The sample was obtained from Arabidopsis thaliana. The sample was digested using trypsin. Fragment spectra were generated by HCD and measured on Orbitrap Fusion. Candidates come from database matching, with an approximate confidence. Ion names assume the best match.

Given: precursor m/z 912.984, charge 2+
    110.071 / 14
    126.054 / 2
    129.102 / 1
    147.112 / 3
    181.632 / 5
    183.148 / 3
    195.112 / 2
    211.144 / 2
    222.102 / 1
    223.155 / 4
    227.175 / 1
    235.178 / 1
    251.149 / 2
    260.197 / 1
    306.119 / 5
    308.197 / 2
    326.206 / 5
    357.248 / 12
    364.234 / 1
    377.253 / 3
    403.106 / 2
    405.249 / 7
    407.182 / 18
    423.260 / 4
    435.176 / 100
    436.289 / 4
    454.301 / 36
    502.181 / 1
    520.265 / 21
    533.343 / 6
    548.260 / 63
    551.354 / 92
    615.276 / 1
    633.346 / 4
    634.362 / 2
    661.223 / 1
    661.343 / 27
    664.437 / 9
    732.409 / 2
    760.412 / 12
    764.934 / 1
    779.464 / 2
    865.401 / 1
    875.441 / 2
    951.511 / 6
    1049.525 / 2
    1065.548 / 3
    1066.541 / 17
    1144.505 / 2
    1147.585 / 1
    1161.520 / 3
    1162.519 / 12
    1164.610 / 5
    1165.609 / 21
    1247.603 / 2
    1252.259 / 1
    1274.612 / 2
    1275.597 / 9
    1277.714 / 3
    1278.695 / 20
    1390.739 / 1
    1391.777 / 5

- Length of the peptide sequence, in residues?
  16 residues long.

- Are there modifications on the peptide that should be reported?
  Yes, namely cyclisation to pyroglutamate on the N-terminus.

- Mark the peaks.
  y1 +K at 147.112, y2 +I at 260.197, y3 +P at 357.248, y4 +P at 454.301, y5 +P at 551.354, y6 +I at 664.437, y7 +D at 779.464, y9 +GD at 951.511, y10 +N at 1065.548, y12 +IV at 1277.714, b3 +(-17.03)-QWH at 435.176, b4 +I at 548.260, b5 +I at 661.343, b6 +V at 760.412, b10 at 1161.520, b11 +I at 1274.612, y1-H2O at 129.102, y4-H2O at 436.289, y11-NH3 at 1147.585, b10-NH3 at 1144.505, a3 at 407.182, a4 at 520.265, a5 at 633.346, int IP-CO at 183.148, int PP at 195.112, int IP at 211.144, int HI-CO at 223.155, int II at 227.175, int HI at 251.149, int IPP at 308.197, int HII at 364.234, int IPPP at 405.249, imm. H at 110.071

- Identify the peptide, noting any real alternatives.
  (-17.03)-QWHIIVNGDDIPPPIK
Probability correct: 0.99

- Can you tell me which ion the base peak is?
  Identity of m/z 435.176: b3 - the first 3 residues (QWH), charge 1+.

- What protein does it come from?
  DEAD-box ATP-dependent RNA helicase 35 (RH35, Q9LU46), residues 131 to 146.

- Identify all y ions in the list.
  y1, y2, y3, y4, y5, y6, y7, y9, y10 and y12.

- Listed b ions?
  b3, b4, b5, b6, b10 and b11.